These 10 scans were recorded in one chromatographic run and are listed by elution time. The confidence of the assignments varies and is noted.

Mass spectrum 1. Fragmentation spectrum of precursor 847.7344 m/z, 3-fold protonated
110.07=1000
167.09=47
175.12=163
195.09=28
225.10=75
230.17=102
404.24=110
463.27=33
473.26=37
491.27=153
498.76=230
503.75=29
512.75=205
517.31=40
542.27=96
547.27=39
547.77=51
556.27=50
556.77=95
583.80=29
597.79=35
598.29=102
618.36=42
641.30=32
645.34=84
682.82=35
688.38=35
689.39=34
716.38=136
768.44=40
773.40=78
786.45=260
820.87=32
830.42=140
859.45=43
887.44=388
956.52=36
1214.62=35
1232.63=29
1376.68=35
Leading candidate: [TMT6plex]-SSSPGAGGGHSTSTSTS[Phospho]PATTLQR
ID confidence: very low
Runners-up: [TMT6plex]-SSSPGAGGGHST[Phospho]STSTSPATTLQR (very low); [TMT6plex]-SSSPGAGGGHS[Phospho]TSTSTSPATTLQR (very low); [TMT6plex]-SSSPGAGGGHSTS[Phospho]TSTSPATTLQR (very low)
Same sequence; the site is what is uncertain.
Source protein: IQ motif and SEC7 domain-containing protein 2 (Iqsec2, Q5DU25) | Location: 212-235 | Precursor neutral mass: 2540.181 Da
Peak assignments for the leading candidate: y1 175.12 | y4 517.31 | y5 618.36 | y6 689.39 | y7 786.45 | b2 404.24 | b3 491.27 | b5 645.34 | b6 716.38 | b7 773.40 | b8 830.42 | b9 887.44 | b10²⁺ 512.75 | b11²⁺ 556.27 | y7-H2O 768.44 | y9-H3PO4 956.52 | b3-H2O 473.26 | b10-H2O²⁺ 503.75 | b11-H2O²⁺ 547.27 | b12-H2O²⁺ 597.79 | b13-H2O²⁺ 641.30 | a3 463.27 | a6 688.38 | a9 859.45 | GH-CO internal 167.09 | GH internal 195.09 | HS internal 225.10 | imm(H) 110.07 | intact tag 230.17 | b11-H2O²⁺ M+1 547.77

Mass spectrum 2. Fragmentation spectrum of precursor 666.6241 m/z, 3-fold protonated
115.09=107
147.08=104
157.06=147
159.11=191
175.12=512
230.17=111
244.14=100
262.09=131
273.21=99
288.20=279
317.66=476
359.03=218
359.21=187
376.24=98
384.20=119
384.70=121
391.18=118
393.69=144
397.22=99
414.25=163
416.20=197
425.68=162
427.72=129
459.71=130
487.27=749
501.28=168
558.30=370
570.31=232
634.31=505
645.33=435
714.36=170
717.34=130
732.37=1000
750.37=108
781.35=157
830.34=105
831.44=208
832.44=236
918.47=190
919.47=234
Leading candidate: [TMT6plex]-EQM[Oxidation]M[Oxidation]NSSVSSGSGS[Phospho]LR
ID confidence: fairly high
Runners-up: [TMT6plex]-EQM[Oxidation]M[Oxidation]NSSVSSGS[Phospho]GSLR (very low)
Same sequence; the site is what is uncertain.
Source protein: Disks large homolog 1 (Dlg1, Q811D0) | Location: 562-577 | Precursor neutral mass: 1996.850 Da
Peak assignments for the leading candidate: y1 175.12 | y2 288.20 | y8 830.34 | b1 359.21 | b2 487.27 | b3 634.31 | b4 781.35 | y4-H3PO4 414.25 | y5-H3PO4 501.28 | y6-H3PO4 558.30 | y7-H3PO4 645.33 | y8-H3PO4 732.37 | y9-H3PO4 831.44 | y10-H3PO4 918.47 | b3-CH4SO 570.31 | b4-CH4SO 717.34 | M[Oxidation]N internal 262.09 | intact tag 230.17

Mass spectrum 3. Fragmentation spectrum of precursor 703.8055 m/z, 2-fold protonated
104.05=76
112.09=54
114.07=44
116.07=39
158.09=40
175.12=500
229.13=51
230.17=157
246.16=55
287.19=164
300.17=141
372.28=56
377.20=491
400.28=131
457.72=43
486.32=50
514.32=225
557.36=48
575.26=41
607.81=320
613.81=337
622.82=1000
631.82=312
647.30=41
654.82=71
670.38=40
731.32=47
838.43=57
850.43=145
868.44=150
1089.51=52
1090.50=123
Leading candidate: [TMT6plex]-GLNSS[Phospho]M[Oxidation]DMAR
ID confidence: low
Runners-up: [TMT6plex]-GLNS[Phospho]SM[Oxidation]DMAR (low)
Same sequence; the site is what is uncertain.
Source protein: Ras/Rap GTPase-activating protein SynGAP (Syngap1, F6SEU4) | Location: 776-785 | Precursor neutral mass: 1405.596 Da
Peak assignments for the leading candidate: y1 175.12 | y2 246.16 | y3 377.20 | b1 287.19 | b2 400.28 | b3 514.32 | y1-NH3 158.09 | y2-NH3 229.13 | y5-CH4SO 575.26 | b5-H3PO4 670.38 | a2 372.28 | a3 486.32 | precursor-H3PO4²⁺ 654.82 | imm(M) 104.05 | imm(R-NH3) 112.09 | intact tag 230.17

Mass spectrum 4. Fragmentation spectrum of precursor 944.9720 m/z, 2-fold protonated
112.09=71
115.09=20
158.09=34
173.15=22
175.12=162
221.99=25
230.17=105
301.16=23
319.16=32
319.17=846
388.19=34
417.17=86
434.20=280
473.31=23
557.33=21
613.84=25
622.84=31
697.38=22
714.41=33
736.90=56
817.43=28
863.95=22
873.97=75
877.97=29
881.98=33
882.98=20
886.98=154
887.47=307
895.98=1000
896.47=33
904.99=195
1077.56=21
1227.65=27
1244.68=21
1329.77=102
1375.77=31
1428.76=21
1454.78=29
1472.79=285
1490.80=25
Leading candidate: [TMT6plex]-SRTAS[Phospho]LTSAASIDGSR
ID confidence: medium
Runners-up: [TMT6plex]-SRT[Phospho]ASLTSAASIDGSR (very low)
Same sequence; the site is what is uncertain.
Source protein: Protein NDRG2 (Ndrg2, Q9QYG0) | Location: 328-343 | Precursor neutral mass: 1887.929 Da
Peak assignments for the leading candidate: y1 175.12 | y3 319.17 | y4 434.20 | y11 1077.56 | b2 473.31 | y1-NH3 158.09 | y3-H2O 301.16 | y4-NH3 417.17 | b3-NH3 557.33 | b5-H3PO4 714.41 | b11-H3PO4 1244.68 | b11-H3PO4²⁺ 622.84 | b13-H3PO4 1472.79 | b13-H3PO4²⁺ 736.90 | precursor-H3PO4²⁺ 895.98 | imm(R-NH3) 112.09 | intact tag 230.17

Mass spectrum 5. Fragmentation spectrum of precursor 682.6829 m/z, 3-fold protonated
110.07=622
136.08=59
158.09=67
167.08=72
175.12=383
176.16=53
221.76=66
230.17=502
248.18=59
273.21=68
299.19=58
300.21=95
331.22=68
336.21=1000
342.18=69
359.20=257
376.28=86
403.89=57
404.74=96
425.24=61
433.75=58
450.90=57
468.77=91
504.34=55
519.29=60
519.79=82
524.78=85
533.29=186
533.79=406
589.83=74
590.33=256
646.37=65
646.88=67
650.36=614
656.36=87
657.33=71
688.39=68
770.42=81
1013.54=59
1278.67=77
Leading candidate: [TMT6plex]-ARVDHGAEIITQS[Phospho]PSR
ID confidence: medium
Runners-up: [TMT6plex]-ARVDHGAEIIT[Phospho]QSPSR (very low)
Same sequence; the site is what is uncertain.
Source protein: Microtubule-associated protein 2 (Map2, P20357) | Location: 1771-1786 | Precursor neutral mass: 2045.027 Da
Peak assignments for the leading candidate: y1 175.12 | y3 359.20 | b4²⁺ 336.21 | b5²⁺ 404.74 | b7²⁺ 468.77 | b8²⁺ 533.29 | b9²⁺ 589.83 | b10²⁺ 646.37 | y1-NH3 158.09 | y3-NH3 342.18 | y6-H3PO4 657.33 | y7-H3PO4 770.42 | a1 273.21 | imm(H) 110.07 | intact tag 230.17 | b10²⁺ M+1 646.88

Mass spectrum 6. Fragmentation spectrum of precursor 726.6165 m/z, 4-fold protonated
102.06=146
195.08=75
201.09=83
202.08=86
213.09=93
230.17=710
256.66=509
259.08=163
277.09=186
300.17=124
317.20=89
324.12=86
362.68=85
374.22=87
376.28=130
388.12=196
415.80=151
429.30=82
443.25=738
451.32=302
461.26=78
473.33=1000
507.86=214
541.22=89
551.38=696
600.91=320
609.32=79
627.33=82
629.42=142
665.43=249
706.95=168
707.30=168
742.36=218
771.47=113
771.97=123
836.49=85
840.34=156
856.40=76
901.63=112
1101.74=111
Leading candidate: [TMT6plex]-SGS[Phospho]PSDNSGAEEM[Oxidation]EVSLAK[TMT6plex]PK[TMT6plex]
ID confidence: high
Source protein: RAC-alpha serine/threonine-protein kinase (Akt1, P31750) | Location: 122-142 | Precursor neutral mass: 2902.437 Da
Peak assignments: y1 376.28 | y2 473.33 | y3²⁺ 415.80 | y4 901.63 | y4²⁺ 451.32 | y5²⁺ 507.86 | y6 1101.74 | y6²⁺ 551.38 | y7²⁺ 600.91 | y8²⁺ 665.43 | b1 317.20 | b2 374.22 | b3 541.22 | b6 840.34 | b3-H3PO4 443.25 | b5-H3PO4 627.33 | b5-H2O 707.30 | b6-H3PO4 742.36 | b7-H3PO4 856.40 | AE internal 201.09 | NS internal 202.08 | EM[Oxidation]-H2O internal 259.08 | EM[Oxidation] internal 277.09 | AK[TMT6plex] internal 429.30 | SLAK[TMT6plex] internal 629.42 | imm(E) 102.06 | intact tag 230.17

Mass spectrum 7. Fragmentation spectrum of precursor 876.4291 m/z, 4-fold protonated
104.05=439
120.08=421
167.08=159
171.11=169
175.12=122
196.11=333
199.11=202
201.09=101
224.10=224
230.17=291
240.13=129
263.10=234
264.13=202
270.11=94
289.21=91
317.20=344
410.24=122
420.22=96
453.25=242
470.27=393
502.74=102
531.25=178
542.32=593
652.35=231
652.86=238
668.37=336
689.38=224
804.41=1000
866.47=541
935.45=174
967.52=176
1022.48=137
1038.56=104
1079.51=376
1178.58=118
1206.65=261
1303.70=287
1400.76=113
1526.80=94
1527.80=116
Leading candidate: [TMT6plex]-SPGAFDMSGVGGSLAESVGS[Phospho]PPPAATPTPTPPTR
ID confidence: medium
Runners-up: [TMT6plex]-SPGAFDMSGVGGS[Phospho]LAESVGSPPPAATPTPTPPTR (very low); [TMT6plex]-SPGAFDMSGVGGSLAES[Phospho]VGSPPPAATPTPTPPTR (very low)
Same sequence; the site is what is uncertain.
Source protein: Epsin-1 (Epn1, Q80VP1) | Location: 434-467 | Precursor neutral mass: 3501.687 Da
Peak assignments for the leading candidate: y1 175.12 | y4 470.27 | y6 668.37 | y8 866.47 | y9 967.52 | y10 1038.56 | y12 1206.65 | y13 1303.70 | y13²⁺ 652.35 | y14 1400.76 | b1 317.20 | b4 542.32 | b5 689.38 | b6 804.41 | b7 935.45 | b8 1022.48 | b9 1079.51 | b10 1178.58 | y4-NH3 453.25 | y16-H3PO4 1526.80 | a1 289.21 | TP-CO internal 171.11 | TP internal 199.11 | AE internal 201.09 | PAA internal 240.13 | FD internal 263.10 | imm(M) 104.05 | imm(F) 120.08 | intact tag 230.17 | y13²⁺ M+1 652.86 | y16-H3PO4 M+1 1527.80

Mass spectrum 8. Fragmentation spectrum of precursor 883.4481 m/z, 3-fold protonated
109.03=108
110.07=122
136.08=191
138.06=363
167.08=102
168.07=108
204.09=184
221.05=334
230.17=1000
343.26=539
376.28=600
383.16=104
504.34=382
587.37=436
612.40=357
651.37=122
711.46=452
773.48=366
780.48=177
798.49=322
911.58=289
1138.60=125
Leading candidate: [TMT6plex]-LPTAVSLYS[Phospho]PTDEQSVM[Oxidation]QK[TMT6plex]
ID confidence: low
Runners-up: [TMT6plex]-LPTAVSLYSPTDEQS[Phospho]VM[Oxidation]QK[TMT6plex] (very low); [TMT6plex]-LPTAVSLY[Phospho]SPTDEQSVM[Oxidation]QK[TMT6plex] (very low); [TMT6plex]-LPTAVSLYSPT[Phospho]DEQSVM[Oxidation]QK[TMT6plex] (very low)
Same sequence; the site is what is uncertain.
Source protein: Protein piccolo (Pclo, Q9QYX7) | Location: 1821-1839 | Precursor neutral mass: 2647.322 Da
Peak assignments for the leading candidate: y1 376.28 | y2 504.34 | y3 651.37 | b1 343.26 | b4 612.40 | b5 711.46 | b6 798.49 | b7 911.58 | y3-CH4SO 587.37 | y5-CH4SO 773.48 | b6-H2O 780.48 | imm(Y) 136.08 | intact tag 230.17

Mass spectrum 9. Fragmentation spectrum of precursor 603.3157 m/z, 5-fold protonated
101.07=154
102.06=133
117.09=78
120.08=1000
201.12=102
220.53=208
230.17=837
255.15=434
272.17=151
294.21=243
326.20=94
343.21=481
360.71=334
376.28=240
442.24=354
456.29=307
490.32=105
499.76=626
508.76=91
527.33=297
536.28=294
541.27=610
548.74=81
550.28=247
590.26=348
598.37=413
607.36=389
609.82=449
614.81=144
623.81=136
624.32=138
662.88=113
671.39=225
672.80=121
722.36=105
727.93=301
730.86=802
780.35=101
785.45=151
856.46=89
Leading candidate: [TMT6plex]-RQHS[Phospho]YDTFVDLQK[TMT6plex]EEAALAPR
ID confidence: high
Source protein: Glutamate receptor ionotropic, NMDA 2B (Grin2b, Q01097) | Location: 1300-1320 | Precursor neutral mass: 3011.542 Da
Peak assignments: y2 272.17 | y3 343.21 | y4 456.29 | y5 527.33 | y6 598.37 | y8 856.46 | y9²⁺ 607.36 | y10²⁺ 671.39 | y11²⁺ 727.93 | y12²⁺ 785.45 | b3²⁺ 326.20 | b6²⁺ 548.74 | b8²⁺ 672.80 | y2-NH3 255.15 | y10-NH3²⁺ 662.88 | b4-H3PO4²⁺ 360.71 | b5-H3PO4²⁺ 442.24 | b6-H3PO4²⁺ 499.76 | b7-H3PO4²⁺ 550.28 | b7-H2O²⁺ 590.26 | b8-H3PO4²⁺ 623.81 | b10-H3PO4²⁺ 730.86 | imm(Q) 101.07 | imm(E) 102.06 | imm(F) 120.08 | intact tag 230.17 | b8-H3PO4²⁺ M+1 624.32

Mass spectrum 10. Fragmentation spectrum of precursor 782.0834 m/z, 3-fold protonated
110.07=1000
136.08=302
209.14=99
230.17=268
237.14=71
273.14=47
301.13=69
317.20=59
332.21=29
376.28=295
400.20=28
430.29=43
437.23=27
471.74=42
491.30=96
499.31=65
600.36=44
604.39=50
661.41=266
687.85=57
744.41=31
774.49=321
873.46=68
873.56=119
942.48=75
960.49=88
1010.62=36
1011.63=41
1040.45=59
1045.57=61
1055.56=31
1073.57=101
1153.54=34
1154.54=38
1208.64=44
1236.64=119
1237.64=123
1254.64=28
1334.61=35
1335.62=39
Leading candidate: [TMT6plex]-SLS[Phospho]TSGESLYHVLGLDK[TMT6plex]
ID confidence: medium
Runners-up: [TMT6plex]-SLST[Phospho]SGESLYHVLGLDK[TMT6plex] (very low); [TMT6plex]-SLSTS[Phospho]GESLYHVLGLDK[TMT6plex] (very low)
Same sequence; the site is what is uncertain.
Source protein: DnaJ homolog subfamily C member 5 (Dnajc5, P60904) | Location: 8-24 | Precursor neutral mass: 2343.228 Da
Peak assignments for the leading candidate: y1 376.28 | y2 491.30 | y3 604.39 | y4 661.41 | y5 774.49 | y6 873.56 | y7 1010.62 | b1 317.20 | b2 430.29 | b10 1334.61 | b3-H3PO4 499.31 | b4-H3PO4 600.36 | b6-H3PO4 744.41 | b7-H3PO4 873.46 | b8-H3PO4 960.49 | b8-H2O 1040.45 | b9-H3PO4 1073.57 | b9-H2O 1153.54 | b10-H3PO4 1236.64 | HV-CO internal 209.14 | HV internal 237.14 | YH-CO internal 273.14 | YH internal 301.13 | YHV internal 400.20 | imm(H) 110.07 | imm(Y) 136.08 | intact tag 230.17 | y7 M+1 1011.63 | b9-H2O M+1 1154.54 | b10-H3PO4 M+1 1237.64 | b10 M+1 1335.62

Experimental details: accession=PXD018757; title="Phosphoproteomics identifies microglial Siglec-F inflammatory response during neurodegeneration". This one is from Mus musculus. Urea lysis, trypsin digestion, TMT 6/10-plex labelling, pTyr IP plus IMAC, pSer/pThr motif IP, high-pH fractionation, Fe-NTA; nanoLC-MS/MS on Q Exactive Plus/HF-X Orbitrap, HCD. The sample: method: TMT labelled, phosphopeptide enrichment, LC-MS/MS. Digested with trypsin. Which fragmentation method? HCD.